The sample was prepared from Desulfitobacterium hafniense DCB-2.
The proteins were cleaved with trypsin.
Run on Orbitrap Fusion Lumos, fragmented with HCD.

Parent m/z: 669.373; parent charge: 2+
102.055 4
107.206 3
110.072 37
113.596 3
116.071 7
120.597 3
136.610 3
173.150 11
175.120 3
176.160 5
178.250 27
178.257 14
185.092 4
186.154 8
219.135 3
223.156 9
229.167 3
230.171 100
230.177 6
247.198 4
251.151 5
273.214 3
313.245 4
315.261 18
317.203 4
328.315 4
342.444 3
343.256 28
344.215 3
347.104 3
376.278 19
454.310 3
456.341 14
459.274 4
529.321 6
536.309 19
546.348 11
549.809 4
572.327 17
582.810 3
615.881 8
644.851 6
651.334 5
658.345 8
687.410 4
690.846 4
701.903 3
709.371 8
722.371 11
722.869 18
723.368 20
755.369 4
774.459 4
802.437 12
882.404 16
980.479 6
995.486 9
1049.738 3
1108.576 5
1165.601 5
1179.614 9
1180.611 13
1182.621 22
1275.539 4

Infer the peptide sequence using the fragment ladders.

From precursor m/z 669.373 and charge 2+, the neutral mass comes to 1336.731 Da.

In the y series, reading runs from the C-terminus and begins at water plus a proton (19.018):
y1 376.278: +357.260 = K(+229.16)
y2 536.309: +160.031 = C(+57.02)
y3 651.334: +115.025 = D
y4 722.371: +71.037 = A
y5 882.404: +160.033 = C(+57.02)
y6 995.486: +113.082 = L/I
Whole peptide (MH+) minus the last y ion: 342.25 = L/I with the terminal +229.16

b series (read from the N-terminus; start 1.007, a proton):
b1 343.256: +342.249 = L/I with the terminal +229.16
b2 456.341: +113.085 = L/I
b4 687.410: +231.069 = maybe A + C(+57.02); order not shown
b5 802.437: +115.027 = D
Final b -> MH+ less water: 517.29 = maybe C(+57.02) + K(+229.16); order not shown

The matching sequence is (tmt)-LIC(cam)ADC(cam)K(tmt), which has a calculated mass of 1336.725 Da. The mass differences alone cannot distinguish L from I.

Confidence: 0.99
Ion assignments:
- cleaved tag, 230.17
- b1, 343.26
- y1, 376.28
- y2, 536.31
- a1, 315.26
- y5, 882.40
- b2, 456.34
- b5, 802.44
- y4, 722.37
- y6, 995.49
- y3, 651.33
- b4, 687.41
- C(cam)AD internal, 347.10